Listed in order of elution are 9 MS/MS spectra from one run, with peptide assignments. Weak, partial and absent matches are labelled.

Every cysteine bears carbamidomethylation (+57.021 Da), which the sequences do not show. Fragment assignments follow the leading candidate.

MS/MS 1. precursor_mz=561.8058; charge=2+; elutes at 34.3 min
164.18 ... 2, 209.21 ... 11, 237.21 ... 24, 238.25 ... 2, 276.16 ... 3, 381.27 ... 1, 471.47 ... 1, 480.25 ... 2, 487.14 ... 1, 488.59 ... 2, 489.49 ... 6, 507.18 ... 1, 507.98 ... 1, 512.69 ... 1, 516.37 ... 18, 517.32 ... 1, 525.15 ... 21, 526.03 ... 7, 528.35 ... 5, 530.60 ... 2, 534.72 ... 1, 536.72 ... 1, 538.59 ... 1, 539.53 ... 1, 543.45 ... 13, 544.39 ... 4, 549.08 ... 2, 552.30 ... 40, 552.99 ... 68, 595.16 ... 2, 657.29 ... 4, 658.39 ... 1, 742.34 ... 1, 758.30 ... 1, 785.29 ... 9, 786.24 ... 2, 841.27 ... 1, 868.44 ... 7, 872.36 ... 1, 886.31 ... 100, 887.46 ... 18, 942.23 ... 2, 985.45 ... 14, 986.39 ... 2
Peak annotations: 528.35 y4, 657.29 y5 +E, 785.29 y6 +Q, 886.31 y7 +T, 985.45 y8 +V, 237.21 b2 +HV, 595.16 b5 +TQE, 942.23 b8 +FVT, 868.44 y7-H2O, 209.21 a2, 552.99 p-H2O++, 658.39 y5 13C, 786.24 y6 13C, 887.46 y7 13C, 986.39 y8 13C
Proposed peptide: HVTQEFVTR(+6)
How sure: confident
Chemical formula: C43[13C]6H77N15O15 | Protein: Integrin beta-4 (Itgb4, A2A863) | Species: Mus musculus | Neutral mass: 1121.597 Da

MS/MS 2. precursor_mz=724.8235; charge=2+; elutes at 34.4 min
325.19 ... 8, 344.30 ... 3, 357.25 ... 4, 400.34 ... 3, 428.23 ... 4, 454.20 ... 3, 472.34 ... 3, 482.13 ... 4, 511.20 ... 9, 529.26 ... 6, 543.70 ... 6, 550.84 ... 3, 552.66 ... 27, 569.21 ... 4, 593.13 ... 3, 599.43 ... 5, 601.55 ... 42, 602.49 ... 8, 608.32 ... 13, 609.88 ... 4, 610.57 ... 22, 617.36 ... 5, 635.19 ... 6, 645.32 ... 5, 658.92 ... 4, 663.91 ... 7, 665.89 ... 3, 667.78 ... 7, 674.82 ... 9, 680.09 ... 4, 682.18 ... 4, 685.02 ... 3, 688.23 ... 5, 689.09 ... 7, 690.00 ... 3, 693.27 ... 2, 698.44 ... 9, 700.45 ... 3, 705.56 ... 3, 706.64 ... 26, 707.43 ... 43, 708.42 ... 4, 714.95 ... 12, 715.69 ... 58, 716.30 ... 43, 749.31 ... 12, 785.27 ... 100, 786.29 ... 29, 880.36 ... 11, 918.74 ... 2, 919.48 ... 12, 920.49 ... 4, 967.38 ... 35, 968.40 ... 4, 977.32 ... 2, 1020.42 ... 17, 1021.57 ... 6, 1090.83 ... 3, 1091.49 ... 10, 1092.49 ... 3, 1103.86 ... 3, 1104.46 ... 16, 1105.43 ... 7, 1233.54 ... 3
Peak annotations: 344.30 y2 +YR(+6), 472.34 y3 +Q, 635.19 y4 +Y, 749.31 y5 +N, 880.36 y6 +M, 967.38 y7 +S, 1104.46 y8 +H, 552.66 y8++, 1233.54 y9 +E, 667.78 y10++ +T, 482.13 b4, 569.21 b5 +S, 977.32 b8 +MNY, 1105.43 b9 +Q, 608.32 y9-H2O++, 682.18 b6-H2O, 715.69 p-H2O++, 968.40 y7 13C
Proposed peptide: NTEHSMNYQYR(+6)
How sure: confident
Chemical formula: C54[13C]6H87N19O21S | Protein: Interleukin enhancer-binding factor 3 (Ilf3, Q9Z1X4) | Species: Mus musculus | Neutral mass: 1447.632 Da

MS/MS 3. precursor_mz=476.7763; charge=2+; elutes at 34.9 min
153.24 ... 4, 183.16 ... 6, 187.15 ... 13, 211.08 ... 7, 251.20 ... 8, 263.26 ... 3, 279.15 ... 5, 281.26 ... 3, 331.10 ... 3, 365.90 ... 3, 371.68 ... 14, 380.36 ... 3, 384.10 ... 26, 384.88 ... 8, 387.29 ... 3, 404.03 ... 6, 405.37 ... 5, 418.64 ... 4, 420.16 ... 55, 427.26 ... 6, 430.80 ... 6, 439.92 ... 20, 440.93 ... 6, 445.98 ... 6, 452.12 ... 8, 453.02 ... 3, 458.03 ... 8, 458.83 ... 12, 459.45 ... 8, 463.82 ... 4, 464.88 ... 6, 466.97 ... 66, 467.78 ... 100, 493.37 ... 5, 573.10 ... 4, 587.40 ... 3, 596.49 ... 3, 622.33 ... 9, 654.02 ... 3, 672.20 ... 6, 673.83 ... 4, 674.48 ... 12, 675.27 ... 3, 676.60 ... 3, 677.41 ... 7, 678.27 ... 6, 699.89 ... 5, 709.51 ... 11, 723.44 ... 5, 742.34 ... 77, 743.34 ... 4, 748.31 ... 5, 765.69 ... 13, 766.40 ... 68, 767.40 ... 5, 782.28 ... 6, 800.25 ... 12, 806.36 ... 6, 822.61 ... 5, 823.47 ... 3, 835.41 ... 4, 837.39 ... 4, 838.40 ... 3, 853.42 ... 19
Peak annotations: 153.24 y1 +K(+6), 281.26 y2 +Q, 380.36 y3 +V, 493.37 y4 +L, 622.33 y5 +E, 709.51 y6 +S, 766.40 y7 +G, 384.10 y7++, 853.42 y8 +S, 187.15 b2 +VS, 331.10 b4 +GS, 800.25 b8, 748.31 y7-H2O, 835.41 y8-H2O, 782.28 b8-H2O, 467.78 p-H2O++, 767.40 y7 13C
Proposed peptide: VSGSELVQK(+6)
How sure: confident
Chemical formula: C34[13C]6H71N11O15 | Protein: 26S proteasome regulatory subunit 8 (Psmc5, P62196) | Species: Mus musculus | Neutral mass: 951.538 Da

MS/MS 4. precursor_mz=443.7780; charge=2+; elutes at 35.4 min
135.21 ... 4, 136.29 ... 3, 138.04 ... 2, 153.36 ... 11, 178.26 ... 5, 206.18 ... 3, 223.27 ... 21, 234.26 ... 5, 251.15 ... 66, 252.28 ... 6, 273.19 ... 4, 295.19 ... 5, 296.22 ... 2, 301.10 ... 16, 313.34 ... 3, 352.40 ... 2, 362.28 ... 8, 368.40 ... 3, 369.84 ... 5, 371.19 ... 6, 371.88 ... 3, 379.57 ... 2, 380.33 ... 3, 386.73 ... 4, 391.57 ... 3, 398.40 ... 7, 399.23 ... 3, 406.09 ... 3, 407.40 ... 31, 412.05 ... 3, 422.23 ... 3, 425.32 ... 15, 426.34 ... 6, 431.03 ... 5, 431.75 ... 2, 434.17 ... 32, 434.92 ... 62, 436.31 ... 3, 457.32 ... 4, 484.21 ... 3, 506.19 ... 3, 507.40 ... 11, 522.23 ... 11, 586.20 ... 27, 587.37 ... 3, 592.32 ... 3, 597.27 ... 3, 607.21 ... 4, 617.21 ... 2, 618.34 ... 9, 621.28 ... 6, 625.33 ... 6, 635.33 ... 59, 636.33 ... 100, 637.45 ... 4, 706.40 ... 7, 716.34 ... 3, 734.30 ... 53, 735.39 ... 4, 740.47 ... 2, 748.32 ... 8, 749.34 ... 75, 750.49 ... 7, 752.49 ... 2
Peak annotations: 153.36 y1 +K(+6), 436.31 y4 +ALV, 507.40 y5 +A, 636.33 y6 +E, 749.34 y7 +L, 251.15 b2 +HL, 380.33 b3 +E, 522.23 b5 +AA, 635.33 b6 +L, 734.30 b7 +V, 618.34 y6-H2O, 362.28 b3-H2O, 716.34 b7-H2O, 223.27 a2, 434.92 p-H2O++, 637.45 y6 13C, 735.39 b7 13C, 750.49 y7 13C
Proposed peptide: HLEAALVK(+6)
How sure: confident
Chemical formula: C34[13C]6H69N11O11 | Protein: Serine/arginine repetitive matrix protein 2 (Srrm2, Q8BTI8) | Species: Mus musculus | Neutral mass: 885.541 Da

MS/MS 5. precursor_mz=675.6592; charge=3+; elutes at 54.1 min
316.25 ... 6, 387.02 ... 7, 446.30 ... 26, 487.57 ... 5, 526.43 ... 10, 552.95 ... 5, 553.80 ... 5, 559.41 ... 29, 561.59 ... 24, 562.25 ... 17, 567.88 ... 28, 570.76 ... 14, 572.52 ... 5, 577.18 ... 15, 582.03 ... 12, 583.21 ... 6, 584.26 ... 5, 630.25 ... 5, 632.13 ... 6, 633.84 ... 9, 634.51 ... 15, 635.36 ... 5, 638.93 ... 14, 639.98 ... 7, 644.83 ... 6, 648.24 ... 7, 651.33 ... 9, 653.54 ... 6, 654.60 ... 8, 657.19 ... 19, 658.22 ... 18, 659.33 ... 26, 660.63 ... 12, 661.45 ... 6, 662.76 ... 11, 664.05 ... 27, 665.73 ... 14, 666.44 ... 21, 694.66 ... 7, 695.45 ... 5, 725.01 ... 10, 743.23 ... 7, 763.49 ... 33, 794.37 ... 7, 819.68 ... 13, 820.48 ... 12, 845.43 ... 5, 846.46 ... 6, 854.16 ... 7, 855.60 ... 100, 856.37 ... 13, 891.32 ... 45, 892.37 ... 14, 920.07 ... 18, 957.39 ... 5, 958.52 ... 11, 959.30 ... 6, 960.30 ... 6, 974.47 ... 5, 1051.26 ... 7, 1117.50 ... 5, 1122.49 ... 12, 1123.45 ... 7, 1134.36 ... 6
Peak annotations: 577.18 y5, 634.51 y6 +G, 794.37 y7 +C, 891.32 y8 +P, 446.30 y8++, 1051.26 y9 +C, 526.43 y9++, 659.33 y11++ +HE, 694.66 y12++ +A, 763.49 y13++ +H, 819.68 y14++ +L, 855.60 y15++ +A, 570.76 y15+++, 920.07 y16++ +E, 387.02 b3 +WEA, 845.43 b7, 974.47 b8 +E, 487.57 b8++, 1134.36 b9 +C, 567.88 b9++, 725.01 b12++ +PCG, 635.36 y6 13C, 892.37 y8 13C
Proposed peptide: WEALHAHECPCGPSLVR(+6)
How sure: confident
Chemical formula: C81[13C]6H131N27O25S2 | Protein: Holocytochrome c-type synthase (Hccs, P53702) | Species: Mus musculus | Neutral mass: 2023.956 Da

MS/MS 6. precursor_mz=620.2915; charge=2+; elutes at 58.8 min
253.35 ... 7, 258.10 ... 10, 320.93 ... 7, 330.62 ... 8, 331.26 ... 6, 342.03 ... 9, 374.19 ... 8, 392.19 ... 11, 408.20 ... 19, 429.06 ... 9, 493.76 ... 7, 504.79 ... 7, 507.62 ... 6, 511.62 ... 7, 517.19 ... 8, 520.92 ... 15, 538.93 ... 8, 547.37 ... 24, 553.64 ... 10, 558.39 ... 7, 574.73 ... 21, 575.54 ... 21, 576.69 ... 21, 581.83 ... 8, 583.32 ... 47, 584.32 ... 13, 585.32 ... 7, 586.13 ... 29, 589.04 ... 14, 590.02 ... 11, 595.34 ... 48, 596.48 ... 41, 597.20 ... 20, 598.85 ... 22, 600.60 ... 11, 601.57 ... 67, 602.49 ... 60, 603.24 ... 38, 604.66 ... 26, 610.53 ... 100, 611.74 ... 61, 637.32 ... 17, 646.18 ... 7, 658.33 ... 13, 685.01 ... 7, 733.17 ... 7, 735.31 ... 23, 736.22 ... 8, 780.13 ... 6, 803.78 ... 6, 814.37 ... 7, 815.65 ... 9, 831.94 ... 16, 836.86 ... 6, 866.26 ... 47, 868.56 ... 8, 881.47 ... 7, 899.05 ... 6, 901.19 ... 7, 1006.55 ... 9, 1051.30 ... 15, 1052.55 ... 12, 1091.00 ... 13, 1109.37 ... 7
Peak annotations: 320.93 y3 +SSK, 408.20 y4 +S, 735.31 y7 +DLV, 866.26 y8 +M, 1051.30 y11 +GGA, 374.19 b5, 733.17 b8 +MDL, 814.37 b9-H2O, 901.19 b10-H2O, 736.22 y7 13C
Proposed peptide: GMGGAMDLVSSSK
How sure: tentative
Neutral mass: 1238.568 Da

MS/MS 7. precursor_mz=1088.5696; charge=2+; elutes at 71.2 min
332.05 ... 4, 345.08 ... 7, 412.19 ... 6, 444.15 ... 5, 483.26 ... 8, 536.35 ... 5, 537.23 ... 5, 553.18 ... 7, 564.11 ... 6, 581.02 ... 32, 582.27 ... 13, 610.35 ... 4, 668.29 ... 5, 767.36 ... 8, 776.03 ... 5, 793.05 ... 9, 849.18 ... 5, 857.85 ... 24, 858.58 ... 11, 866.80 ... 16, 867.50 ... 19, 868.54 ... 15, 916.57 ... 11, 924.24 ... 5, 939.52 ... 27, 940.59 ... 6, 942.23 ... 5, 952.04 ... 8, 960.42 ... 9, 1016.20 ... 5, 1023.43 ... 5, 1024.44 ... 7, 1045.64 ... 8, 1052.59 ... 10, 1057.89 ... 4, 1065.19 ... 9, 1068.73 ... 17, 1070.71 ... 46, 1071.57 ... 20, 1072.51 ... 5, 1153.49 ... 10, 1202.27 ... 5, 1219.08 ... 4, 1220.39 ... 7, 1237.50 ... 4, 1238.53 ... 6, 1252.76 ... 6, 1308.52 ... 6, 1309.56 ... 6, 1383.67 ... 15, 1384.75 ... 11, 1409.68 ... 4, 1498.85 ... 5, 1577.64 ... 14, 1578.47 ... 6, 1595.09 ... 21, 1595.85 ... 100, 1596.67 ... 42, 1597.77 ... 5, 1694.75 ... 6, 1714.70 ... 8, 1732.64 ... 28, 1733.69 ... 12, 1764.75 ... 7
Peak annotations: 412.19 y4, 483.26 y5 +A, 767.36 y8 +GQV, 939.52 y10 +AT, 1052.59 y11 +I, 1153.49 y12 +T, 1252.76 y13 +V, 1383.67 y14 +M, 1498.85 y15 +D, 1595.85 y16 +P, 1732.64 y17 +H, 866.80 y17++, 916.57 y18++ +V, 952.04 y19++ +A, 345.08 b3 +CLA, 444.15 b4 +V, 581.02 b5 +H, 793.05 b7 +PD, 924.24 b8 +M, 1023.43 b9 +V, 1237.50 b11 +TI, 1308.52 b12 +A, 1409.68 b13 +T, 1764.75 b17, 1714.70 y17-H2O, 857.85 y17-H2O++, 1577.64 b15-NH3, 553.18 a5, 940.59 y10 13C, 1384.75 y14 13C, 1578.47 b15-NH3 13C, 1596.67 y16 13C, 1733.69 y17 13C
Proposed peptide: CLAVHPDMVTIATGQVAGTTK(+6)
How sure: confident
Chemical formula: C86[13C]6H156N26O30S2 | Protein: Echinoderm microtubule-associated protein-like 2 (Eml2, Q7TNG5) | Species: Mus musculus | Neutral mass: 2175.125 Da

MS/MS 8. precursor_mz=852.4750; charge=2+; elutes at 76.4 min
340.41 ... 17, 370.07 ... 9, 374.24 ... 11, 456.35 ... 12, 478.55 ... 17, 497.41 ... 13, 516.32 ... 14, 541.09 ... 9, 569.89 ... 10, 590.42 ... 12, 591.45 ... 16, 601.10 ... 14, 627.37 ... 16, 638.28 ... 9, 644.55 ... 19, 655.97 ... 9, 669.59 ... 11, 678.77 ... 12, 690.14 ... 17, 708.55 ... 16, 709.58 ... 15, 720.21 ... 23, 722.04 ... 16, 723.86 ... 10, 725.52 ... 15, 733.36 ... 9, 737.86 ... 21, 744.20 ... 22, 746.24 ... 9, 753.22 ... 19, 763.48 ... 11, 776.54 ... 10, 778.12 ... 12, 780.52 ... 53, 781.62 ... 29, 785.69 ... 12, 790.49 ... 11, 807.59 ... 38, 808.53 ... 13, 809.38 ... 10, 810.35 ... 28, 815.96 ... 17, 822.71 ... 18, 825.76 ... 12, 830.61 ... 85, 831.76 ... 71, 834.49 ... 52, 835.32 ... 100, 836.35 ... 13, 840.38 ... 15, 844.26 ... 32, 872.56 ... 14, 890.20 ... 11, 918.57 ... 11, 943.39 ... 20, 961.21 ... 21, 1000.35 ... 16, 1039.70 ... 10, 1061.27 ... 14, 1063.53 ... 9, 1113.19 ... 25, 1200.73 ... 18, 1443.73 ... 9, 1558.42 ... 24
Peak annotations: 516.32 y5, 1000.35 y10, 1200.73 y12 +SL, 746.24 y14++ +YQ, 890.20 b8, 370.07 y3-H2O, 943.39 b9-H2O, 844.26 p-NH3++
Proposed peptide: VIYQSLEGAVQAGQLK
How sure: doubtful
Neutral mass: 1702.935 Da

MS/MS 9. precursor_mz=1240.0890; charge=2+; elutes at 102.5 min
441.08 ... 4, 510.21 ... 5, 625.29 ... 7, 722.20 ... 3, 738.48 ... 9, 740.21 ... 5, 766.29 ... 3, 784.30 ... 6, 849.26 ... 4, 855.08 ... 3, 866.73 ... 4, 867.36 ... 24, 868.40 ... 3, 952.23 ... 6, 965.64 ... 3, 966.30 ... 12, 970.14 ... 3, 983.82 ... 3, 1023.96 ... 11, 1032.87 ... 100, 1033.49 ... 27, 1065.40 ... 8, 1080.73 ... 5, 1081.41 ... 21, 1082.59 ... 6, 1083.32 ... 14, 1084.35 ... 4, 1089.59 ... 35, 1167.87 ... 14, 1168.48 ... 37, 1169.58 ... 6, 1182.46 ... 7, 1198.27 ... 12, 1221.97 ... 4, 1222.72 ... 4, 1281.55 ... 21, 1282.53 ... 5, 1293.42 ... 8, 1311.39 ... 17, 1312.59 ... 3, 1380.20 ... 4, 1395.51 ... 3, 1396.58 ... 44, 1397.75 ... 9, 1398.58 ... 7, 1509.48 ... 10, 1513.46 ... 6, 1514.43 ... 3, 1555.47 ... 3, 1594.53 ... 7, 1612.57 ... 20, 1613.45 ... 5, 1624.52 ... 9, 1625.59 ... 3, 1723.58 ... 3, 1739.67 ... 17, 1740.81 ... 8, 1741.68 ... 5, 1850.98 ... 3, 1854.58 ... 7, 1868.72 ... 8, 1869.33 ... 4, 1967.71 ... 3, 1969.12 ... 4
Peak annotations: 510.21 y4, 625.29 y5 +D, 867.36 y7 +EL, 966.30 y8 +V, 1081.41 y9 +D, 1168.48 y10 +S, 1281.55 y11 +L, 1396.58 y12 +D, 1509.48 y13 +I, 1624.52 y14 +D, 1739.67 y15 +D, 1868.72 y16 +E, 1967.71 y17 +V, 1032.87 y18++ +P, 1089.59 y19++ +L, 1182.46 y21++ +GE, 740.21 b7, 970.14 b9 +DD, 1083.32 b10 +I, 1198.27 b11 +D, 1311.39 b12 +L, 1513.46 b14 +SD, 1612.57 b15 +V, 1741.68 b16 +E, 1854.58 b17 +L, 849.26 y7-H2O, 1023.96 y18-H2O++, 722.20 b7-H2O, 952.23 b9-H2O, 1065.40 b10-H2O, 1293.42 b12-H2O, 1594.53 b15-H2O, 1723.58 b16-H2O, 868.40 y7 13C, 1082.59 y9 13C, 1084.35 b10 13C, 1169.58 y10 13C, 1282.53 y11 13C, 1312.59 b12 13C, 1397.75 y12 13C, 1514.43 b14 13C, 1613.45 b15 13C, 1625.59 y14 13C, 1740.81 y15 13C
Proposed peptide: DGELPVEDDIDLSDVELDDLEK(+6)
How sure: confident
Chemical formula: C98[13C]6H165N23O46 | Protein: Protein disulfide-isomerase A6 (Pdia6, Q922R8) | Species: Mus musculus | Neutral mass: 2478.163 Da

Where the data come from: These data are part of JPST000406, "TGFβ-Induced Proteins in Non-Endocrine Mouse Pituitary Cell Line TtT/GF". The specimen is from Mus musculus. Protease for the digest: trypsin. The experiment used LTQ Orbitrap as its mass spectrometer. Low-resolution MS/MS; allow 0.5 m/z on fragment masses.